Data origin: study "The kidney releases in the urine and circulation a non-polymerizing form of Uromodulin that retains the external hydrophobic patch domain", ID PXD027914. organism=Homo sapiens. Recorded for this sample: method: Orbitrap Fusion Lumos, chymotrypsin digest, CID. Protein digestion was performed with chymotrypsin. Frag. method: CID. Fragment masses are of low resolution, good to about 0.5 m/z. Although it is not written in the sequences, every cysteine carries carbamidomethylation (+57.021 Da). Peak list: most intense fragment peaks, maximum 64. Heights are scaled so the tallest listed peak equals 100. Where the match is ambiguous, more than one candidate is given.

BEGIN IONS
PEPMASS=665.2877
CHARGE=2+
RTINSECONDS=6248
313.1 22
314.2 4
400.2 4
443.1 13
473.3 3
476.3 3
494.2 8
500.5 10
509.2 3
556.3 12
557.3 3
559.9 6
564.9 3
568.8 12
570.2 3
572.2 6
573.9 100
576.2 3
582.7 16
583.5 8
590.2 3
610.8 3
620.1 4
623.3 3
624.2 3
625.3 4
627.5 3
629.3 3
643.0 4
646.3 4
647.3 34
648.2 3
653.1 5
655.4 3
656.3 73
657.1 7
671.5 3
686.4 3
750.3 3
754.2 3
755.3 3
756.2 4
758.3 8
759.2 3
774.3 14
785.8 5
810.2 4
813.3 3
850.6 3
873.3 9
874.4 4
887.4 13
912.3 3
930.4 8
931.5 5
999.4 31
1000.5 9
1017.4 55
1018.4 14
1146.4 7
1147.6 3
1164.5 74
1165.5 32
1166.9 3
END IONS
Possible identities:
1) TPPM(+15.99)LDSDGSFF: 98%
Modifications: oxidation on M4; Molecular formula: C59H84N12O21S; Calculated mass: 1328.5595 Da; Share of listed intensity explained: 58%; Backbone bonds with an ion: 7 of 11; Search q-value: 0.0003; Specificity: one end was not made by the enzyme; Stretches of unproven order: T1-M4, D6-S7
Assigned peaks:
- 1164.5: b11+
- 656.3: parent-H2O++
- 1017.4: b10+
- 1165.5: b11+ isotope
- 999.4: b10-H2O+
- 313.1: y2+
- 1018.4: b10+ isotope
- 774.3: y7+
- 443.1: b4+
- 887.4: y8+
- 556.3: b5+
- 1000.5: b10-H2O+ isotope
- 873.3: b8+
- 758.3: b7+
- 930.4: b9+
- 1146.4: b11-H2O+
- 572.2: y5+
- 931.5: b9+ isotope
- 874.4: b8+ isotope
- 400.2: y3+
- 756.2: y7-H2O+
- 557.3: b5+ isotope
- 759.2: b7+ isotope
- 1147.6: b11-H2O+ isotope